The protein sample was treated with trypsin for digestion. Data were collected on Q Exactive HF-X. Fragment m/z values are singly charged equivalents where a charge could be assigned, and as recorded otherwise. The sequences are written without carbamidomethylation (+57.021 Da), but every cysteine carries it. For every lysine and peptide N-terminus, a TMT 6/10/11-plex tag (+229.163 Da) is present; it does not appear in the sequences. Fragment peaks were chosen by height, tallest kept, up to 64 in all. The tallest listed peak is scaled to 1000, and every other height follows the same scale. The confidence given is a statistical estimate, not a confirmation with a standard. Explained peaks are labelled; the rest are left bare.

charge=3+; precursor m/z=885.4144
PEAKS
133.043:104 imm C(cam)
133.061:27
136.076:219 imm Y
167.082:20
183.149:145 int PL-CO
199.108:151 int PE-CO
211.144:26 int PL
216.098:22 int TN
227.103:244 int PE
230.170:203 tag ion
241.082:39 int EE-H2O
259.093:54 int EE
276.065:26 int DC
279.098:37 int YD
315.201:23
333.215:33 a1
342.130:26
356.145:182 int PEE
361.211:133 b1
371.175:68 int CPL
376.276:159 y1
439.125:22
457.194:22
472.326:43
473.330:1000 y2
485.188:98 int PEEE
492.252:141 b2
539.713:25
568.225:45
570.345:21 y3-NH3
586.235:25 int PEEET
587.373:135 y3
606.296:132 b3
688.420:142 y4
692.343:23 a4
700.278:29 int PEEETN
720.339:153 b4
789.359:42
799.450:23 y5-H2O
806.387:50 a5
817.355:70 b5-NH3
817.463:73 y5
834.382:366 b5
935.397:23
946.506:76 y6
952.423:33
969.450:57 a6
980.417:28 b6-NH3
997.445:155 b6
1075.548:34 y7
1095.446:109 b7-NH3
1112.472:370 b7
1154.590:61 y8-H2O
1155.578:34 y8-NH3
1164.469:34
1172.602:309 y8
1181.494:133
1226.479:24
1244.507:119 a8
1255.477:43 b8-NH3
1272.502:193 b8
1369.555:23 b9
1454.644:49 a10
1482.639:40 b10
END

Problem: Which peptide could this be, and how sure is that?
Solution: MMNNNYDCPLPEEETNPK
Conf.: 99%
Lower-ranked matches: nothing close

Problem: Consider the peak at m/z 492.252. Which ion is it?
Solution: m/z 492.252 is identified as b2, representing the first 2 residues (MM), charge 1+.

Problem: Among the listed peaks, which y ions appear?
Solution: y1, y2, y3, y4, y5, y6, y7 and y8.

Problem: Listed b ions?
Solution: b1, b2, b3, b4, b5, b6, b7, b8, b9 and b10.

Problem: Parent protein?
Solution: Plakophilin-1 (PKP1, Q13835), residues 521 to 538.